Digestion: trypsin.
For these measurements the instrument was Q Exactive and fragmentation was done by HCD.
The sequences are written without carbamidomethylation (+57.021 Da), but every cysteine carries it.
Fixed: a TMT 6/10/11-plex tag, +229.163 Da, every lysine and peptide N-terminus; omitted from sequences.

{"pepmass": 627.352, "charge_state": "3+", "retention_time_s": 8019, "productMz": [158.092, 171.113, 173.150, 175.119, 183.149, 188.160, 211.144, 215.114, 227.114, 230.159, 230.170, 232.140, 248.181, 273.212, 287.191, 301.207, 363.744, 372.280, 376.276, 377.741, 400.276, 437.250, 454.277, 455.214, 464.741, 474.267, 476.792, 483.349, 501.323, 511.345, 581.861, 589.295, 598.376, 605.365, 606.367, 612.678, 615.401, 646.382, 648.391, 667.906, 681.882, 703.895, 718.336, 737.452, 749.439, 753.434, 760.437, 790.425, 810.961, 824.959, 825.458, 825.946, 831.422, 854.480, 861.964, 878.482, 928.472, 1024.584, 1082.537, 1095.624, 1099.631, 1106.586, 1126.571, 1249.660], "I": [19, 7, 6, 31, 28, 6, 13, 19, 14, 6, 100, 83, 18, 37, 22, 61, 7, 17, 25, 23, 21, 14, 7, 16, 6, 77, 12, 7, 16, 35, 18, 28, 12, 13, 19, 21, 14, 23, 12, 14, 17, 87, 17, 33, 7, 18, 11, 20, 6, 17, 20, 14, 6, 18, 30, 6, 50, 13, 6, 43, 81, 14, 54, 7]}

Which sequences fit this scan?
APLSRPTPLEDLEGR (0.99)

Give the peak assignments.
y1 (175.119) | y2 (232.140) | y4 (474.267) | y5 (589.295) | y6 (718.336) | y7 (831.422) | y8 (928.472) | y8++ (464.741) | y10 (1126.571) | y14++ (790.425) | b1 (301.207) | b3 (511.345) | b4 (598.376) | b5++ (377.741) | b7++ (476.792) | b9++ (581.861) | b10++ (646.382) | b11++ (703.895) | b12++ (760.437) | b13++ (824.959) | y1-NH3 (158.092) | y2-NH3 (215.114) | b5-NH3 (737.452) | a1 (273.212) | a3 (483.349) | internal-PL-CO (183.149) | internal-PL (211.144) | internal-PLSR (454.277) | internal-PLED (455.214) | intact tag (230.170) | b13++ isotope (825.458)

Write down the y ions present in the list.
y1, y2, y4, y5, y6, y7, y8, y10 and y14.

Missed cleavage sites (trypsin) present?
None.

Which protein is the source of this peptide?
Envoplakin (EVPL, Q92817), residues 551 to 565.